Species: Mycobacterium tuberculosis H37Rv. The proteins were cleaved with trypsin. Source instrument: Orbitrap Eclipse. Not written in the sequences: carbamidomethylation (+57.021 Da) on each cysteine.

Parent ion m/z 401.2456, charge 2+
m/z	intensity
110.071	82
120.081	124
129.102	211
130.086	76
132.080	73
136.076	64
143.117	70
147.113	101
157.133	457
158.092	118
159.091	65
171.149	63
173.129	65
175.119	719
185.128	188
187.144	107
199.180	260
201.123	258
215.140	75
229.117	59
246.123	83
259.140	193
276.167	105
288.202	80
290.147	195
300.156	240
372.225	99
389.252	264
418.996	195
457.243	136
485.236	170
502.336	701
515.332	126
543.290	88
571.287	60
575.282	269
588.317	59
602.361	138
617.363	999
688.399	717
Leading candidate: LADILTR (0.99)
Mods: none
Monoisotopic mass: 800.4756 Da
Error: +1.3 ppm
Intensity explained: 65%
Backbone bonds with an ion: 6 of 6
Source protein: Possible transcriptional regulatory protein (Rv0339c, O33269)
Protein positions: 295-301
Species: Mycobacterium tuberculosis
Precursor neutral mass: 800.477 Da
Stretches of unproven order: none
Fragment matches: 617.363 y5 | 175.119 y1 | 688.399 y6 | 502.336 y4 | 157.133 a2 | 389.252 y3 | 201.123 DI-CO internal | 300.156 b3 | 259.140 y2-NH3 | 185.128 b2 | 158.092 y1-NH3 | 187.144 LT-CO internal | 276.167 y2 | 372.225 y3-NH3 | 215.140 LT internal | 229.117 DI internal